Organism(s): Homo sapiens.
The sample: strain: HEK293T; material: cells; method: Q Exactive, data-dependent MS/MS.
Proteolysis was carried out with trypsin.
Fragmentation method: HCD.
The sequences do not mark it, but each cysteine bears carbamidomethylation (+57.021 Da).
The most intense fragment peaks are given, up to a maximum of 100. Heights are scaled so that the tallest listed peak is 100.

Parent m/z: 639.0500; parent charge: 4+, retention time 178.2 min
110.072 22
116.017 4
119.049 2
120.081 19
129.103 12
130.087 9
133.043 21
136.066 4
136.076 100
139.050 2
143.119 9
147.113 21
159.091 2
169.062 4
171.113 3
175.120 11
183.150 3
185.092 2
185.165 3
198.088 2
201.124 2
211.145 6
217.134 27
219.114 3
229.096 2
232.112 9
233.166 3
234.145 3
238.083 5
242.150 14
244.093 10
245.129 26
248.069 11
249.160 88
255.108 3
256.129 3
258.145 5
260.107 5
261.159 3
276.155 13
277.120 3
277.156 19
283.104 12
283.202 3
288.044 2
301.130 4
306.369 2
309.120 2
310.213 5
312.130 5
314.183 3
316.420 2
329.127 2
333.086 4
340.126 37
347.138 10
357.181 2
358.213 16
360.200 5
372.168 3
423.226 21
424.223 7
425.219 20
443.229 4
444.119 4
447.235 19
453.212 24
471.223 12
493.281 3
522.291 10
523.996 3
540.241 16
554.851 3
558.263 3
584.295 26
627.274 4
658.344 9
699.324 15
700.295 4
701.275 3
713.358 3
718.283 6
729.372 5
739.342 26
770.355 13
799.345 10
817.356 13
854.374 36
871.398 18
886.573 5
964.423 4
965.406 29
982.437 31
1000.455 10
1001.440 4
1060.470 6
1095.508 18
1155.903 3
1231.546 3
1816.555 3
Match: (ac)-WERKEGGGGISCVLQDGCVFEK (90%)
Molecular formula: C109H169N31O36S2 | Precursor mass error: -3.1 ppm | Intensity explained: 31% | Bond coverage: 9 of 21 | Residues whose order the peaks leave open: E2-V13, G17-C18
Fragment assignments: immonium F 120.081, y(1)-H2O 129.103, y(1)-NH3 130.087, immonium C(cam) 133.043, y(1) 147.113, immonium W 159.091, b(1) 229.096, int. EGG 244.093, y(2)-H2O 258.145, y(2) 276.155, int. SCV-H2O 329.127, int. DGC 333.086, b(2)-H2O 340.126, int. SCV 347.138, y(3) 423.226, y(4) 522.291, y(6) 739.342, y(7) 854.374, y(8)-H2O 964.423, y(8)-NH3 965.406, y(8) 982.437, y(9) 1095.508